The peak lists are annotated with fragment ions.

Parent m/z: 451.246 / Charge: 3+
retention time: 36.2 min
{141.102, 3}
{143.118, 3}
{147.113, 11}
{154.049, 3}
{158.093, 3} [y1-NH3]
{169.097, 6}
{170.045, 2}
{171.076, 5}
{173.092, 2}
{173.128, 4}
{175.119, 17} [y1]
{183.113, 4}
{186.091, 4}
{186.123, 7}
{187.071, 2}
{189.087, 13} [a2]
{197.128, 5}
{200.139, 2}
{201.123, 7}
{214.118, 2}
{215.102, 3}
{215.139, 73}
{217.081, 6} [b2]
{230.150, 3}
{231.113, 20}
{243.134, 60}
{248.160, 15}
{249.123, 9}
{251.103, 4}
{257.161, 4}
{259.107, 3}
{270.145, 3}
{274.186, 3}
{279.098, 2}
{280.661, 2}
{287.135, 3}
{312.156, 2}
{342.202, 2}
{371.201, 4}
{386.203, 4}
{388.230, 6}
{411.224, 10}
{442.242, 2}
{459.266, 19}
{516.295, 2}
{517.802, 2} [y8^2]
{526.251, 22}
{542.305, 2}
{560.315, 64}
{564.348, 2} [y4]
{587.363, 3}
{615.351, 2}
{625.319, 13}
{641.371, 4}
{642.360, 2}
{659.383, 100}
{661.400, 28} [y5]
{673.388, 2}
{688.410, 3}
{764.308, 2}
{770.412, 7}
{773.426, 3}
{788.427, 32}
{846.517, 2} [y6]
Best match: SETSTK(+57.02)PYLIR
Confidence in the match: uncertain
Not ruled out: none in contention

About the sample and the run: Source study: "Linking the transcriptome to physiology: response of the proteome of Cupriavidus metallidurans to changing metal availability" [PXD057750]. Derived from Cupriavidus metallidurans CH34. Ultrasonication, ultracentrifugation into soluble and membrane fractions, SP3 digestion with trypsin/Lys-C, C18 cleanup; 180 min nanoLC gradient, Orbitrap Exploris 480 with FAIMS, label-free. Sample details: medium: Tris-buffered mineral salt medium with sodium gluconate. Proteins were digested with trypsin. MS2 spectra: HCD, acquired on Orbitrap Exploris 480.